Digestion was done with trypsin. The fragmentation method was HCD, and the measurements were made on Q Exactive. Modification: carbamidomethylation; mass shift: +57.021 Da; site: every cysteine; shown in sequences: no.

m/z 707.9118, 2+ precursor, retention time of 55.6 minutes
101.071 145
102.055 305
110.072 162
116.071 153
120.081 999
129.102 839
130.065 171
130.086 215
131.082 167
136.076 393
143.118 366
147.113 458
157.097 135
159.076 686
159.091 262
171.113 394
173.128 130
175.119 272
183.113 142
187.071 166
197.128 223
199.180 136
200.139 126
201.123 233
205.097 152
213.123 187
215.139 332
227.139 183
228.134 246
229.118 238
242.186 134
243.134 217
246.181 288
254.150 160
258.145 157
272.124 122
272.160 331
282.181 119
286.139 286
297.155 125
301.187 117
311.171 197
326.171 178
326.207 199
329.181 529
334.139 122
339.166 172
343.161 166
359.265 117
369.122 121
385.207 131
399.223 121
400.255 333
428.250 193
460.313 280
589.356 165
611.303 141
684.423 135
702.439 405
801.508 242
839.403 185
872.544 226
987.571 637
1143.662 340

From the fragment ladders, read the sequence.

Precursor: m/z 707.9118; charge: 2+; neutral mass: 1413.809 Da.

y ladder (C-terminus first), start = water + proton (19.018):
y1 147.113: +128.095 = K
y2 246.181: +99.068 = V
y3 359.265: +113.084 = L/I
y4 460.313: +101.048 = T
y5 589.356: +129.043 = E
y6 702.439: +113.083 = L/I
y7 801.508: +99.069 = V
y8 872.544: +71.036 = A
y9 987.571: +115.027 = D
y ion 1143.662: +156.091 = a gap, perhaps R, or G + V
Last y -> MH+ (whole peptide): 271.15 = a gap (residues unknown)

b series, read from the N-terminus, starting from a proton (1.007):
b2 159.076: +158.069 = a gap, perhaps A + S, or G + T
b3 272.160: +113.084 = L/I
b4 329.181: +57.021 = G
b5 428.250: +99.069 = V

Result: <158.069>LGVDAVLETLVK, incomplete where a mass is shown. Mass does not tell L from I, so L stands for either.

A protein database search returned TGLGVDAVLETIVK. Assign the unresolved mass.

- TG: calculated 158.069, observed 158.069
Calculated mass 1413.808 Da; observed 1413.809 Da.

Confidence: 0.99
Marked peaks: immonium E (102.055); y1-H2O (129.102); y1-NH3 (130.086); a2 (131.082); y1 (147.113); b2 (159.076); internal GLG (228.134); y2 (246.181); b3-H2O (254.150); internal GVD (272.124); b3 (272.160); internal VDA (286.139); a4 (301.187); b4-H2O (311.171); b4 (329.181); internal GVDA (343.161); y3 (359.265); internal LGVD (385.207); internal DAVL (399.223); a5 (400.255); b5 (428.250); y4 (460.313); y5 (589.356); y6-H2O (684.423); y6 (702.439); y7 (801.508); y8 (872.544); y9 (987.571); y11 (1143.662)